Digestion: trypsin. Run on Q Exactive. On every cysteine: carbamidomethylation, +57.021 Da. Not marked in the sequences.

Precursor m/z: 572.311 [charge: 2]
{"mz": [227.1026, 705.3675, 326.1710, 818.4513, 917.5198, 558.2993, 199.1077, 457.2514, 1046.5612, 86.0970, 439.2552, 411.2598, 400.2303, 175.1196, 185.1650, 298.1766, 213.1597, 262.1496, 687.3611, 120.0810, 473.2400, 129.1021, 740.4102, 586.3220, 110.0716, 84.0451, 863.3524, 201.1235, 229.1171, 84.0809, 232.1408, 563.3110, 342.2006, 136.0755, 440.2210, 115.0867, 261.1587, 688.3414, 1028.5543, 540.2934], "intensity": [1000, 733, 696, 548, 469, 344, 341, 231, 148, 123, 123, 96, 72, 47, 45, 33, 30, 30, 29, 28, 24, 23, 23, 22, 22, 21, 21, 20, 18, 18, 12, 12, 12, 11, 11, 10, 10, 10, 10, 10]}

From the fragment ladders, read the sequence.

Neutral mass 1142.607 Da (precursor m/z 572.311, 2+).

y ions in order from the C-terminus, measured from water plus a proton (19.018):
y1 175.1196: +156.1018 = R
y2 232.1408: +57.0212 = G
y4 400.2303: +168.0895 = maybe A + P; order not shown
y5 457.2514: +57.0211 = G
y6 558.2993: +101.0479 = T
y7 705.3675: +147.0682 = F
y8 818.4513: +113.0838 = L/I
y9 917.5198: +99.0685 = V
y10 1046.5612: +129.0414 = E
From the last y ion up to MH+: 97.05 = P

b ladder as read from the N-terminus, with a proton (1.007) as the base:
b2 227.1026: +226.0953 = maybe E + P; order not shown
b3 326.1710: +99.0684 = V
b4 439.2552: +113.0842 = L/I
b5 586.3220: +147.0668 = F

What the steps support is PEVLFTG[gap 168.0895]GR; they leave the rest open. Read L as L or I.

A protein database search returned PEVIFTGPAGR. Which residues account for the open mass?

- PA: calculated 168.090, observed 168.0895
The peptide's calculated mass is 1142.608 Da.

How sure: firm, 99%
Peak identities:
84.0451: immonium E-H2O
86.0970: immonium L/I
120.0810: immonium F
175.1196: y1
185.1650: int(VI-CO)
199.1077: a2
201.1235: int(EV-CO)
213.1597: int(VI)
227.1026: b2
229.1171: int(EV)
232.1408: y2
261.1587: int(IF)
298.1766: a3
326.1710: b3
342.2006: int(EVI)
400.2303: y4
411.2598: a4
439.2552: b4
440.2210: y5-NH3
457.2514: y5
540.2934: y6-H2O
558.2993: y6
563.3110: parent-H2O 2+
586.3220: b5
688.3414: y7-NH3
705.3675: y7
818.4513: y8
917.5198: y9
1028.5543: y10-H2O
1046.5612: y10